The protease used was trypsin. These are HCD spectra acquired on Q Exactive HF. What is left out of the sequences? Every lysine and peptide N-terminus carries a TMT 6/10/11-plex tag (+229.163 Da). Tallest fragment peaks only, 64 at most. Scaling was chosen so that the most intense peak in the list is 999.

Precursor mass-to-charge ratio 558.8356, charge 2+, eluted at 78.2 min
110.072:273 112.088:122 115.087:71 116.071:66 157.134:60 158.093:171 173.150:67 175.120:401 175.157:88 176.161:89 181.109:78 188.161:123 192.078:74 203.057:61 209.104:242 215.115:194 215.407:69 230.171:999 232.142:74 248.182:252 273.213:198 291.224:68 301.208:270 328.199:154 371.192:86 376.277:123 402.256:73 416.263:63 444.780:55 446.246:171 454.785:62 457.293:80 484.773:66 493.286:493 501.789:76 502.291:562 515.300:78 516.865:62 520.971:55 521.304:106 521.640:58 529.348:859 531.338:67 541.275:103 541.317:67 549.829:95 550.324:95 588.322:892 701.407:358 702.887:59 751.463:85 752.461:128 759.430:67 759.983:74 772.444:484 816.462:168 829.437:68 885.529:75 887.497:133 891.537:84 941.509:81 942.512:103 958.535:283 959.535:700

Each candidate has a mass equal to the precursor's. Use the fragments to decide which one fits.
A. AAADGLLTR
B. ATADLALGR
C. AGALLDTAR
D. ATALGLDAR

Candidate B, ATADLALGR.

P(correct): 99%
Assigned peaks:
mz,ion
175.120,y1 +R
232.142,y2 +G
416.263,y4 +AL
529.348,y5 +L
816.462,y8 +TAD
301.208,b1 +A
402.256,b2 +T
588.322,b4 +AD
701.407,b5 +L
772.444,b6 +A
885.529,b7 +L
158.093,y1-NH3
215.115,y2-NH3
328.199,y3-NH3
273.213,a1
549.829,precursor-H2O²⁺
550.324,precursor-NH3²⁺
371.192,int ADLA
112.088,R-NH3 immonium
230.171,tag ion